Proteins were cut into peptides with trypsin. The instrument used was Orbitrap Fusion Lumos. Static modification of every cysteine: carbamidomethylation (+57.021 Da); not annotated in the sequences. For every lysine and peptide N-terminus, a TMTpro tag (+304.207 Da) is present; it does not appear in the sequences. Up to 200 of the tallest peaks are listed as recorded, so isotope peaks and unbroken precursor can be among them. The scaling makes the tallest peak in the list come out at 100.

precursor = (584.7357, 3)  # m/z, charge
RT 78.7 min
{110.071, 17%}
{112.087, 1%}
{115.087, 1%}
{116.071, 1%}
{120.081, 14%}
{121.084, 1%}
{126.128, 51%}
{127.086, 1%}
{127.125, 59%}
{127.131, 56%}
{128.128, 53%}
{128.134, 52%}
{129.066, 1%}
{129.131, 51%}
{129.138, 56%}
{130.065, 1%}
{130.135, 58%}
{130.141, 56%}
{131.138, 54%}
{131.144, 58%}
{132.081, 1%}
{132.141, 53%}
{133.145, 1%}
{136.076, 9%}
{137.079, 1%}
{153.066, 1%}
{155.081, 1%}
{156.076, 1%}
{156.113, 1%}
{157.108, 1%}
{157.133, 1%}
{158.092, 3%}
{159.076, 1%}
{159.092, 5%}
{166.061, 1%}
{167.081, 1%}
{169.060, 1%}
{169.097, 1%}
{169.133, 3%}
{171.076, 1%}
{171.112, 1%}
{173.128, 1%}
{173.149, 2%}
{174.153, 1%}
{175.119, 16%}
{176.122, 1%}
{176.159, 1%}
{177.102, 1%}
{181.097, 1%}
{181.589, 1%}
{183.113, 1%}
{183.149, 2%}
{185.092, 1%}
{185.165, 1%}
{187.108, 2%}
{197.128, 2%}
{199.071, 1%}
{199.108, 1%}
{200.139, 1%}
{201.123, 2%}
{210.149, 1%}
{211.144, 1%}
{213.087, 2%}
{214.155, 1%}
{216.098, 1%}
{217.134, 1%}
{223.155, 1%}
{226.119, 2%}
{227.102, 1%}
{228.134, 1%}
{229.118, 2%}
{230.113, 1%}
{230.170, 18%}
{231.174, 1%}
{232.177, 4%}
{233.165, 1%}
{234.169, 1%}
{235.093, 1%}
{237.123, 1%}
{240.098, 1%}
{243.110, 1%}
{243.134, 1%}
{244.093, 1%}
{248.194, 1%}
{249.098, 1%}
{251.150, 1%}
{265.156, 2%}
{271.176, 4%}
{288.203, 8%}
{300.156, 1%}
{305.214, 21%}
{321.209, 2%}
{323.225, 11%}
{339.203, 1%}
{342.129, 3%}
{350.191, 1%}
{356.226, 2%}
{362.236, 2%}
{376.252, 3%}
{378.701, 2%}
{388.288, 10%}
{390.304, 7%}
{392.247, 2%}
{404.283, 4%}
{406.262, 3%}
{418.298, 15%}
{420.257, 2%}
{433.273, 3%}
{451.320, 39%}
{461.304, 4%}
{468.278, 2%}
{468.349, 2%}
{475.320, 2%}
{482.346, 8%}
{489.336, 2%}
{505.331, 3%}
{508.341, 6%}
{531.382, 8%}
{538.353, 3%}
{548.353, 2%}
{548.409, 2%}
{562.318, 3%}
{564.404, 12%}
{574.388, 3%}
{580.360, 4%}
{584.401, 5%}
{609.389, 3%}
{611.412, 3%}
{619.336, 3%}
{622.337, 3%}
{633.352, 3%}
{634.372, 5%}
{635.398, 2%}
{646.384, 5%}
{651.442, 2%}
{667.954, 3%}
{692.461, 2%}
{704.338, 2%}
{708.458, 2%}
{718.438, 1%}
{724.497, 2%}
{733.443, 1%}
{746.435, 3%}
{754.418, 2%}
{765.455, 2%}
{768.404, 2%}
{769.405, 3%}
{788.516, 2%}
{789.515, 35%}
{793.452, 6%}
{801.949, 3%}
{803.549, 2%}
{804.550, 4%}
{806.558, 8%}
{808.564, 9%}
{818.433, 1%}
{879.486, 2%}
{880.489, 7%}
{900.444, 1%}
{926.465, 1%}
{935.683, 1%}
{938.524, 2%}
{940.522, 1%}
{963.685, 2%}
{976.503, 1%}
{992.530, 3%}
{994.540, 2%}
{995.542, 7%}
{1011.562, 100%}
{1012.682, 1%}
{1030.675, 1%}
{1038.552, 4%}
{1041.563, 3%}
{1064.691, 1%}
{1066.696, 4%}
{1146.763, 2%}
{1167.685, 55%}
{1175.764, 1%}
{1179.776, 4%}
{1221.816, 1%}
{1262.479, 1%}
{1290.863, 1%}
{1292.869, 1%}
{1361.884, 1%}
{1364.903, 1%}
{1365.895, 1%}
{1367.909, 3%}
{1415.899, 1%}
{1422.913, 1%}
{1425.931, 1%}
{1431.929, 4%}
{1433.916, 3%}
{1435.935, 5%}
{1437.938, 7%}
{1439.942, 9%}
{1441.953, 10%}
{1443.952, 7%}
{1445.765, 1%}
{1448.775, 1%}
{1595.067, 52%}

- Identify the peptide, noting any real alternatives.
  ILKPQLK (0.98)

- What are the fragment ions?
  451.320 y1 +K, 564.404 y2 +L, 692.461 y3 +Q, 789.515 y4 +P, 1221.816 y5 +K, 611.412 y5^2+, 667.954 y6^2+ +L, 418.298 b1 +I, 531.382 b2 +L, 963.685 b3 +K, 482.346 b3^2+, 651.442 b6^2+ +PQL, 390.304 a1, 935.683 a3, 305.214 tag ion, 126.128 tag reporter, 127.125 tag reporter, 127.131 tag reporter, 128.128 tag reporter, 128.134 tag reporter, 129.131 tag reporter, 129.138 tag reporter, 130.135 tag reporter, 130.141 tag reporter, 131.138 tag reporter, 131.144 tag reporter, 132.141 tag reporter, 133.145 tag reporter

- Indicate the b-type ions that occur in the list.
  b1, b2, b3 and b6.